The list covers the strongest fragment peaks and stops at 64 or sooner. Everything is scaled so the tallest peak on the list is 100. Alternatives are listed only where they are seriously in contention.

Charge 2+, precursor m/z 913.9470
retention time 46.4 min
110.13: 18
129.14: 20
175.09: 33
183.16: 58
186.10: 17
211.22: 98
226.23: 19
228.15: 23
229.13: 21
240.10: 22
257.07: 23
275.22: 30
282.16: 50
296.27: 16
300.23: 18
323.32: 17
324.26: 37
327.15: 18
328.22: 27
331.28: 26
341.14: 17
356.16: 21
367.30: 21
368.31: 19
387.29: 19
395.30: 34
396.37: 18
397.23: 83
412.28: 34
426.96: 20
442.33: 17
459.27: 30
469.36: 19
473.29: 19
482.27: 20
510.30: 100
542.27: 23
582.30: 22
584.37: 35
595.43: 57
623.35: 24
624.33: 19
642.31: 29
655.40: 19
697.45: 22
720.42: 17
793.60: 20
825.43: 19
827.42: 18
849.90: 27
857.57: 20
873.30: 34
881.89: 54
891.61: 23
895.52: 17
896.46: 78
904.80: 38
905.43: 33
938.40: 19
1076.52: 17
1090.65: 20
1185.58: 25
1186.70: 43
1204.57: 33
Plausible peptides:
1. LPLADINAQNAM(+15.99)M(+15.99)HAGK (secure, 99%)
Modified residues: oxidation on M12 and oxidation on M13; Chemical formula: C76H127N23O25S2; Monoisotopic mass: 1825.8815 Da; Error: -1.1 ppm; Intensity explained: 39%; Bond coverage: 9 of 16; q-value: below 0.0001; Measured neutral mass: 1825.879 Da; Residues the ladder does not order: A8-M13, A15-K17
Matched peaks: 275.22 (y3), 412.28 (y4), 1090.65 (y10), 1204.57 (y11), 857.57 (y16++), 211.22 (b2), 324.26 (b3), 395.30 (b4), 510.30 (b5), 623.35 (b6), 129.14 (y1-H2O), 186.10 (y2-H2O), 542.27 (y5-NH3), 720.42 (b7-NH3), 183.16 (a2), 296.27 (a3), 367.30 (a4), 482.27 (a5), 595.43 (a6), 904.80 (precursor-H2O++), 110.13 (imm H)

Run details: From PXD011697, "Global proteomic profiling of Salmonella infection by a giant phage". Conditions of this sample: organism: Salmonella enterica serovar Typhimurium; material: cells; medium: M9CA medium with glucose. Cleaved with trypsin. MS used: Orbitrap Fusion Lumos. Fragment tolerance: 0.5 m/z.